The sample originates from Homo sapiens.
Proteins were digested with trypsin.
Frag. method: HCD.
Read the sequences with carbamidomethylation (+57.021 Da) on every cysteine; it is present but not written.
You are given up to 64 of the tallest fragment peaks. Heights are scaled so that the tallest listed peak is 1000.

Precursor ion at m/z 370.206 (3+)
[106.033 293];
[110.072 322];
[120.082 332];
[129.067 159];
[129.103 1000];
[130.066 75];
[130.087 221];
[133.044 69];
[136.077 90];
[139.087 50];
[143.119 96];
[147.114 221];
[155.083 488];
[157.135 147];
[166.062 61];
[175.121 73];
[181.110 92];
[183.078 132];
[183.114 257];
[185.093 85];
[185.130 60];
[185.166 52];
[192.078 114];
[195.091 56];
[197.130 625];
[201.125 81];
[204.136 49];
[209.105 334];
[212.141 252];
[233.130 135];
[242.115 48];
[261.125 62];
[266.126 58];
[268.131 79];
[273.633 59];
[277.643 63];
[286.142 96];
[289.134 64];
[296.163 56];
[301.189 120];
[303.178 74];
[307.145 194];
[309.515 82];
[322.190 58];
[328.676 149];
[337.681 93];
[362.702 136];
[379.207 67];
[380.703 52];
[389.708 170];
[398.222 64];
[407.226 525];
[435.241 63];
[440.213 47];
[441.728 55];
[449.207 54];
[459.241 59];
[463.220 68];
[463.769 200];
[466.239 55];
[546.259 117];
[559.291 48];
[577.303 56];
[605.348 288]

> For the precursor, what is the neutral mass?
The neutral mass is 1107.596 Da, from (m/z − 1.00728) × 3.

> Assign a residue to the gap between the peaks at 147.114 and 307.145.
gap=160.031; residue=cysteine (C) with carbamidomethylation; residue mass=160.031

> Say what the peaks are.
y1 +K = 147.114, y2 +C = 307.145, y3 +K = 435.241, y5 +GL = 605.348, y5^2+ = 303.178, y7^2+ +AH = 407.226, y8^2+ +L = 463.769, y8^3+ = 309.515, b2 +(pyro)-QA = 183.078, b3 +L = 296.163, y1-H2O = 129.103, y1-NH3 = 130.087, y2-H2O = 289.134, a2 = 155.083, internal-AHG = 266.126, internal-LAH = 322.190, internal-GLKC = 459.241, immonium H = 110.072, immonium C(cam) = 133.044

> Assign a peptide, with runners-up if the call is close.
(pyro)-QALAHGLKCK
Estimated confidence: 0.99